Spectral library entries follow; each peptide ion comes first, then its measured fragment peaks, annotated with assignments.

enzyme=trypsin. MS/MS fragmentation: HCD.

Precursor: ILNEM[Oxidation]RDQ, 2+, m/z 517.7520
119.475(52), 120.276(49),
129.102(88), 149.591(148),
149.602(152), 149.613(155),
149.624(101), 178.222(517),
199.181(638) a2, 221.085(404),
225.044(442), 227.176(120) b2,
239.095(290), 281.052(87),
293.523(79), 299.063(120),
301.140(119), 376.196(119),
386.651(73), 405.134(157),
413.269(110), 418.203(109) y3,
501.245(135) y4-CH4SO, 502.017(98),
503.015(101), 565.242(108) y4,
614.758(95), 630.292(167),
694.283(103) y5, 695.296(84),
727.307(160), 728.294(81),
744.328(999) y6-CH4SO, 808.329(608) y6,
857.415(299) y7-CH4SO, 921.414(144) y7
Certainty: high, 99%